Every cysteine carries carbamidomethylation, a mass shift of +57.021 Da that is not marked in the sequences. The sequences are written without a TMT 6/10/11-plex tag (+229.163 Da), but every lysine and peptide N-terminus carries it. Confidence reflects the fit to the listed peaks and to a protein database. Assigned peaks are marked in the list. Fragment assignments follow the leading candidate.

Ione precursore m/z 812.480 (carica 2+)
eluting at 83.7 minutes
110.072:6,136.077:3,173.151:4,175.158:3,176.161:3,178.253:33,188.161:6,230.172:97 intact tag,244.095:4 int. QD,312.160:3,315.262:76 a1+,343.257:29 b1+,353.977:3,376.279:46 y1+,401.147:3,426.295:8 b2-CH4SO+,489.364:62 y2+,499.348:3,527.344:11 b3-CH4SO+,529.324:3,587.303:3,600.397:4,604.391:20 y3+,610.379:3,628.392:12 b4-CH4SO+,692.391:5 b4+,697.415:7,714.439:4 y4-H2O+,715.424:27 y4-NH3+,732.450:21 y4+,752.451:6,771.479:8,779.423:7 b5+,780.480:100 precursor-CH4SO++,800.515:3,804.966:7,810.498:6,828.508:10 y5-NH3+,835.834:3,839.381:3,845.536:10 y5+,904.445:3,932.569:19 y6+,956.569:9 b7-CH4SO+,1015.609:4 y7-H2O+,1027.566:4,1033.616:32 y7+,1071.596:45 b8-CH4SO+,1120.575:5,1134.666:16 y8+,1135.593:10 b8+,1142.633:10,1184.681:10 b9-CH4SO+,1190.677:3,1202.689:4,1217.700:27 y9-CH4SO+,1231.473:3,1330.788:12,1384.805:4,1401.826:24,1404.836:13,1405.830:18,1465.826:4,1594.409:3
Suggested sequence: IM[+15.9949]TTSIQDIK
How sure: secure, 99%
Intensity explained: 75%; Bond coverage: 9 of 9; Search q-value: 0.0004; From protein: Methyl-accepting chemotaxis sensory transducer (Dhaf_4040, B8FT34); Location: 51-60; Organism: Desulfitobacterium hafniense; Precursor neutral mass: 1622.945 Da

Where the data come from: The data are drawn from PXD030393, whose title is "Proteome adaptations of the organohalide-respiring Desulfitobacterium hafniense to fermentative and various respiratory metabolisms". Taxonomy: Desulfitobacterium hafniense DCB-2. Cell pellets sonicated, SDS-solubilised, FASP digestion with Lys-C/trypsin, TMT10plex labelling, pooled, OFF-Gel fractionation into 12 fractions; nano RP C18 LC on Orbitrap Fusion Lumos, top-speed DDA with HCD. Sample conditions: strain: DCB-2; material: cells; extract: OFF-Gel peptide fraction; fraction: 04. Digestion enzyme: trypsin. Instrument: Orbitrap Fusion Lumos, HCD.